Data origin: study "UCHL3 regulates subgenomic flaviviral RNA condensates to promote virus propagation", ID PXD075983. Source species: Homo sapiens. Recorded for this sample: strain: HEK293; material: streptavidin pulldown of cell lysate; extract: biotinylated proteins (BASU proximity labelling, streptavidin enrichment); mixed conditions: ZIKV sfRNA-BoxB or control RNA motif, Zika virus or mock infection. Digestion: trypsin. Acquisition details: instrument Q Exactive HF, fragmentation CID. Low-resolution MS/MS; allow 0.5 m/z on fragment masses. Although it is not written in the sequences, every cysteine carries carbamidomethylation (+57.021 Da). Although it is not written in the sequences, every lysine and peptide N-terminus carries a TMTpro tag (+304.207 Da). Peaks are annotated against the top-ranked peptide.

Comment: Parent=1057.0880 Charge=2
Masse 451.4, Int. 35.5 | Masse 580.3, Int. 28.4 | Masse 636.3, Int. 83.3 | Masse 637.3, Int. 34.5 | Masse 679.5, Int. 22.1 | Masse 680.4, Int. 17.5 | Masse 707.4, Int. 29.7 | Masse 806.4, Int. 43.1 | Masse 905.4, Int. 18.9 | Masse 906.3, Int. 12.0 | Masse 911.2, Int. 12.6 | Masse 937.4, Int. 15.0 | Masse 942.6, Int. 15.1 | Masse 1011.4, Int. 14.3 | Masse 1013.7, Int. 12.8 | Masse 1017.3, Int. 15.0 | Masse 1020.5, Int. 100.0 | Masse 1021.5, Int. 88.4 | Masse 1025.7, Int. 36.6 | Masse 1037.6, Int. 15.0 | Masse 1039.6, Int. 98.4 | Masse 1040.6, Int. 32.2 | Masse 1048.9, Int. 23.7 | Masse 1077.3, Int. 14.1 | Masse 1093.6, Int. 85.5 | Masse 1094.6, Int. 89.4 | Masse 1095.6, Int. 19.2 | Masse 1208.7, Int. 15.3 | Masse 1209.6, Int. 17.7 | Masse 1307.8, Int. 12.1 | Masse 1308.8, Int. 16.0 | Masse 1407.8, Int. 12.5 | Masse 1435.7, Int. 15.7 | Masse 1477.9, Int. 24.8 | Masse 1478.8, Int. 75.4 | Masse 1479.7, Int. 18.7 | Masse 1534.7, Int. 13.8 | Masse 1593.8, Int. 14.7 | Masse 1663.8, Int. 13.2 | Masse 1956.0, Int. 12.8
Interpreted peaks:
mz,ion
451.4,y1
580.3,y2
679.5,y3
1093.6,y7
1208.7,y8
1307.8,y9
1477.9,y11
636.3,b3
707.4,b4
806.4,b5
905.4,b6
1020.5,b7
1048.9,parent-17^2
637.3,b3 M+1
906.3,b6 M+1
Proposed sequence: SEN(deam)AVVDGPFLVEK [secure, 98%]
PTMs: deamidation on N3
Chemical formula: C83[13C]14H155N17[15N]4O30
Cleavages seen: 8 of 13
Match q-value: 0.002
Source protein: NHL repeat-containing protein 2 (NHLRC2, Q8NBF2)
Position in protein: 574-587
Protein's organism: Homo sapiens
Neutral mass: 2112.161 Da